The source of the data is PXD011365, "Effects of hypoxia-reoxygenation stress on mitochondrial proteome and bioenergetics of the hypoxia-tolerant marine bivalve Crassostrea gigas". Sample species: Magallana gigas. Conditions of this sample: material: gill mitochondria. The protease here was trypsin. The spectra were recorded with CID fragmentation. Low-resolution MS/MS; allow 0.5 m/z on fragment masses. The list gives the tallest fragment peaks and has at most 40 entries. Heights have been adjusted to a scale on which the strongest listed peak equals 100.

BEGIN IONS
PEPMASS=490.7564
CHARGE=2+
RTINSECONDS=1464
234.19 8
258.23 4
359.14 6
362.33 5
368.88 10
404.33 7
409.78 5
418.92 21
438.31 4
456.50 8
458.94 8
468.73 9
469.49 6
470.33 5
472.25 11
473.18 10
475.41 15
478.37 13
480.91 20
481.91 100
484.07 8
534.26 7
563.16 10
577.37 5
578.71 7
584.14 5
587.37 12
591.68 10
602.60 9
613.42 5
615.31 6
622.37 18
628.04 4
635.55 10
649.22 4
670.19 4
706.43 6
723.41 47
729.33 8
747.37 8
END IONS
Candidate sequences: {"SGLTM(ox)AGLSK": "99%"}
Modifications: oxidation on M5
Molecular formula: C40H73N11O15S
Cleavages seen: 6 of 9
Precursor neutral mass: 979.498 Da
Residues the ladder does not order: S1-G2, G7-L8, S9-K10
Assigned peaks:
481.91  parent-18(2+)
723.41  y_7
418.92  y_8(2+)
622.37  y_6
475.41  y_5
747.37  b_8
729.33  b_8-18
234.19  y_2
404.33  y_4
359.14  b_4
706.43  y_7-17
362.33  y_7(2+)
577.37  b_6
258.23  b_3